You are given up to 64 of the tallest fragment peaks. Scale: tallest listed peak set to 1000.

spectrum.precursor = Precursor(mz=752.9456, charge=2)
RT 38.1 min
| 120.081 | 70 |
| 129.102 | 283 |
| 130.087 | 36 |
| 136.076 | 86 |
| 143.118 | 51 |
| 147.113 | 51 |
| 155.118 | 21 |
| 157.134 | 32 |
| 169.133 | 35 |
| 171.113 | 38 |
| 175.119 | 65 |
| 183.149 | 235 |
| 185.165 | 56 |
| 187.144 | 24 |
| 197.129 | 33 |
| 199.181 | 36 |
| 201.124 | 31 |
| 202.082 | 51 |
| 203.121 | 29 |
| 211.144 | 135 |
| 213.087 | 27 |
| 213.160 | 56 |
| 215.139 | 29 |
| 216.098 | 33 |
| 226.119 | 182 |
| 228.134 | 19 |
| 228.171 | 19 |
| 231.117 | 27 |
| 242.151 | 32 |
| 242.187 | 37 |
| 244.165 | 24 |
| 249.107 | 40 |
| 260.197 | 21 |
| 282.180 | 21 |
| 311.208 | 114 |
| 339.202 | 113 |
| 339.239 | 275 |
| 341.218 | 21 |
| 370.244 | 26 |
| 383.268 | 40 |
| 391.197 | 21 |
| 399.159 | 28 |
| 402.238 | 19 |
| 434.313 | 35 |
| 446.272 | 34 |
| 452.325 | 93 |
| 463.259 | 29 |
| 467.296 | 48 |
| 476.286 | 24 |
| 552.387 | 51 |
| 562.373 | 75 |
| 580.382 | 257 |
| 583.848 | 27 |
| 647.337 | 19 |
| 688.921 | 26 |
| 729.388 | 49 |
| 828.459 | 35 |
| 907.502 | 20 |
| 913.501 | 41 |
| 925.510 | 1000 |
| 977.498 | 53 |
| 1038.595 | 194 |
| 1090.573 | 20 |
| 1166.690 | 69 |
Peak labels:
925.510,y9
339.239,int(PIK)
580.382,b6
183.149,int(PI-28)
1038.595,y10
226.119,b3
211.144,int(PI)
311.208,a4
339.202,b4
452.325,int(PIKI)
562.373,b6-18
1166.690,y11
175.119,y1
552.387,a6
143.118,int(LG-28)
729.388,y7
467.296,b5
171.113,int(LG)
242.187,int(IK)
828.459,y8
169.133,int(PV-28)
446.272,y4
197.129,int(PV)
215.139,int(TL)
463.259,y9^2+
583.848,y11^2+
688.921,y13^2+
187.144,int(TL-28)
282.180,int(API)
907.502,y9-18
Call: GAPIKIPVGPETLGR
Probability: 99%
Mass error: -0.4 ppm; From protein: ATP synthase F(1) complex catalytic subunit beta, mitochondrial (Atp5f1b, P56480); Location: 129-143; Peptide ends: one end was not made by the enzyme; Order taken from the database: G1-A2, G9-E11, T12-G14

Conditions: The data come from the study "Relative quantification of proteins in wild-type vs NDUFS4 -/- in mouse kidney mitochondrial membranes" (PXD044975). Sample source (organism): Mus musculus. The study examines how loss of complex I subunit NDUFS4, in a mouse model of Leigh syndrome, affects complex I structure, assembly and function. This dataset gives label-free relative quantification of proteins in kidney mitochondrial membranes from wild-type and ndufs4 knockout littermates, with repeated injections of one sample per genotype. Sample details: material: kidney mitochondrial membranes; genotype: wild type; health: healthy; time: age 4-5 weeks. enzyme=trypsin. The mass spectrometer used was Q Exactive HF, with HCD as the fragmentation method.